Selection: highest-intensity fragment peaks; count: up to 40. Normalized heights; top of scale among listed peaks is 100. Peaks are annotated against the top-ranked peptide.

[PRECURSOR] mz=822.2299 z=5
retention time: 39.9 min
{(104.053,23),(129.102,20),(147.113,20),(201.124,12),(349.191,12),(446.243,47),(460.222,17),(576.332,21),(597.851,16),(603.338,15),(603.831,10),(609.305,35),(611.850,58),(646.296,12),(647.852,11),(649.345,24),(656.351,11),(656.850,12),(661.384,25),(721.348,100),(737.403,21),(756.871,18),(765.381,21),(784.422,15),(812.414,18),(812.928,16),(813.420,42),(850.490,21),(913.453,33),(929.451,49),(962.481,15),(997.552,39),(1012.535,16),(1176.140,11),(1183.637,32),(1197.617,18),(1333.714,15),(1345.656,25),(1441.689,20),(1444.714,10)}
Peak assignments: 147.113 -> y1; 649.345 -> y6; 812.414 -> y7; 913.453 -> y8; 1012.535 -> y9; 1441.689 -> y14; 721.348 -> y14^2; 756.871 -> y15^2; 813.420 -> y16^2; 929.451 -> y27^3; 962.481 -> y28^3; 576.332 -> b11^2; 611.850 -> b12^2; 661.384 -> b13^2; 1176.140 -> b23^2; 784.422 -> b23^3; 1333.714 -> b26^2; 129.102 -> y1-H2O; 603.338 -> b12-NH3^2; 201.124 -> a2; 104.053 -> imm M
Suggested sequence: LDGKRPVLASNAVGGESALRLMDMLAPGGSMVTYGAMSRK (90%)
Chemical formula: C174H296N52O54S4
Calculated monoisotopic mass: 4106.0897 Da
Explained intensity: 60%
Bond coverage: 12 of 39
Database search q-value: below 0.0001
Protein match: enoyl-[acyl-carrier-protein] reductase (Amuc_1190, B2URD0)
Protein's organism: Akkermansia muciniphila
Order not shown by the fragments: L1-N11, G14-D23, P27-M31, G35-R39
Likely also present: LSMQWFLKYPCVK, 2+, precursor 821.93. Ions: 349.191 -> y3; 446.243 -> y4; 460.222 -> b4; 609.305 -> y5; 737.403 -> y6; 850.490 -> y7; 997.552 -> y8; 1183.637 -> y9; 1197.617 -> b9

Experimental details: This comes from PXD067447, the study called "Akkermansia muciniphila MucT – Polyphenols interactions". Sample: Akkermansia muciniphila ATCC BAA-835. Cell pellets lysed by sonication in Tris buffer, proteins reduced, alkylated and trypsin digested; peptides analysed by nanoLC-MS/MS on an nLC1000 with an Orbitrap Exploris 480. The proteins underwent trypsin digestion. Instrument: Orbitrap Exploris 480; fragmentation: HCD.